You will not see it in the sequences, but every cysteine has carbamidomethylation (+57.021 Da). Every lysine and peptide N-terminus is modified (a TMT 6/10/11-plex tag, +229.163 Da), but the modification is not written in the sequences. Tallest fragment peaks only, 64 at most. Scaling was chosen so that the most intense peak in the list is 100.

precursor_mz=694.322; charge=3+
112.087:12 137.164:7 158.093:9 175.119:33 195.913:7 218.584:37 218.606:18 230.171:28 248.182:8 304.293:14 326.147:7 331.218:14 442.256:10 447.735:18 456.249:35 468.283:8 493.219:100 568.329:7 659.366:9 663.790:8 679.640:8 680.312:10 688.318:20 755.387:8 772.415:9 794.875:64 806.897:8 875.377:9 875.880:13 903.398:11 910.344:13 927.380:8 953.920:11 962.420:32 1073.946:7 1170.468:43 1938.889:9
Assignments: y1+ +R = 175.119; y4+ +CGT = 493.219; y8+ = 910.344; y10+ +PY = 1170.468; y11++ +R = 663.790; y15++ = 875.880; b1+ +T = 331.218; b2+ +H = 468.283; b5+ +TGE = 755.387; b6++ +R = 456.249; b12++ = 794.875; b14++ +CG = 903.398; b15++ +T = 953.920; y1-NH3+ = 158.093; b6-NH3++ = 447.735; parent-H2O+++ = 688.318; imm R-NH3 = 112.087; tag ion = 230.171
Interpretation: THTGERPYACADCGTR, 0.99
Calculated monoisotopic mass: 2079.9417 Da
Bonds covered: 8 of 15
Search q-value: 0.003
Protein's organism: Rattus norvegicus
Precursor neutral mass: 2079.944 Da

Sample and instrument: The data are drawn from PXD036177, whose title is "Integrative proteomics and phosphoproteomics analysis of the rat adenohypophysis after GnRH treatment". The origin of the sample is Rattus norvegicus. Recorded for this sample: material: adenohypophysis; multiplexed conditions: negative control and GnRH (gonadorelin) treated. Protein digestion was performed with trypsin. The peptide ions were fragmented by HCD; the mass spectrometer was Q Exactive HF.